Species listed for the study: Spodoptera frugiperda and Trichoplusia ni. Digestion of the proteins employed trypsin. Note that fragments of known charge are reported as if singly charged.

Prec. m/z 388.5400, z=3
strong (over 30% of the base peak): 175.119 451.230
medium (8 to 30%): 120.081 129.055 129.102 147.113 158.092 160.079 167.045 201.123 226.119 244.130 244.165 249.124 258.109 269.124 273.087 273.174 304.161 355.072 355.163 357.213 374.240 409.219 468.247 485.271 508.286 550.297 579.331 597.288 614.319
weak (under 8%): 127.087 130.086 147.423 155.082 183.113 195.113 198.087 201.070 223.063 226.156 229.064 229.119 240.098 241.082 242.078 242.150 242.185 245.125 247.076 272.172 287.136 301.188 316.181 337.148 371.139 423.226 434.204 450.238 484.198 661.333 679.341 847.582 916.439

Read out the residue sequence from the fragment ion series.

In neutral form, the 3+ precursor at m/z 388.5400 has a mass of 1162.598 Da.

y ladder (C-terminus first), start = water + proton (19.018):
y1 175.119: +156.101 = R
y2 304.161: +129.042 = E
y3 451.230: +147.069 = F
y4 550.297: +99.067 = V
y5 679.341: +129.044 = E
MH+ - last y ion: 484.26 = a stretch that the mass alone does not identify

Starting from a proton (1.007), the b series reads from the N-terminus:
b2 244.130: +243.123 = a gap that may be D + K, or R + S (this step gives no order)
b3 357.213: +113.083 = L/I
b4 485.271: +128.058 = Q
b5 614.319: +129.048 = E

Combined: {243.123}LQEVFER. These steps give only the mass of each gap. Each L may be isoleucine.

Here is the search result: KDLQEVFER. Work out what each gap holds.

243.123 = KD (calculated 243.122)
Peptide mass: 1162.598 Da (calculated).

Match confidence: confident
Peak assignments: 120.081 Imm-F; 158.092 y(1)-NH3; 175.119 y(1); 201.123 internal-DL-CO; 226.119 y(3)²⁺; 229.119 internal-DL; 240.098 internal-QE-H2O; 242.150 internal-LQ; 244.130 b(2); 258.109 internal-QE; 287.136 y(2)-NH3; 304.161 y(2); 357.213 b(3); 434.204 y(3)-NH3; 451.230 y(3); 468.247 b(4)-NH3; 485.271 b(4); 550.297 y(4); 597.288 b(5)-NH3; 614.319 b(5); 661.333 y(5)-H2O; 679.341 y(5)